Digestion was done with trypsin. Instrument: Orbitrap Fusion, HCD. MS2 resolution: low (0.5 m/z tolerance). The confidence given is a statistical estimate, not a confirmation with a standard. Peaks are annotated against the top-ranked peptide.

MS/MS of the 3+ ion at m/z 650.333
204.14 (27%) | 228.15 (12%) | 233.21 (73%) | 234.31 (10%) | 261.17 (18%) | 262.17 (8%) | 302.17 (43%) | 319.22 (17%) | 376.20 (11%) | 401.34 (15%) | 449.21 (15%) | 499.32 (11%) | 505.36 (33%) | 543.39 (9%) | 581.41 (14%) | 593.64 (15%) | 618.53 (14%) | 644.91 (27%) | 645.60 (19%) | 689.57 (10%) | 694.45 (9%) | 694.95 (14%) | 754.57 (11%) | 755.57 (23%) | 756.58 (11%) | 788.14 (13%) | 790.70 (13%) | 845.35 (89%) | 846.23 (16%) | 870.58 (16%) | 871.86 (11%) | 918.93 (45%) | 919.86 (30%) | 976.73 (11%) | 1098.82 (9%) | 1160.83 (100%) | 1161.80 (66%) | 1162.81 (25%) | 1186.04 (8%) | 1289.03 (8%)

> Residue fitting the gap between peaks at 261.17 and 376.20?
Peak-to-peak difference 115.03; matches aspartate (D), residue mass 115.03.

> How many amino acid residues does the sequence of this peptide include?
Its length is 19 residues.

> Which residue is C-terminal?
Lysine (K)

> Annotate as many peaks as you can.
m/z 204.14: y2 +GK
m/z 319.22: y3 +D
m/z 505.36: y5 +SV
m/z 618.53: y6 +I
m/z 689.57: y7 +A
m/z 790.70: y8 +T
m/z 976.73: y10 +GE
m/z 1160.83: y12 +PS
m/z 1289.03: y13 +K
m/z 694.45: y14²⁺ +V
m/z 845.35: y17²⁺ +DAD
m/z 918.93: y18²⁺ +F
m/z 261.17: b2 +IF
m/z 376.20: b3 +D
m/z 302.17: y3-NH3
m/z 401.34: y4-NH3
m/z 233.21: a2
m/z 1161.80: y12+i

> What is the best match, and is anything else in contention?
{"IFDADVKPSGETAISVDGK": "99%"}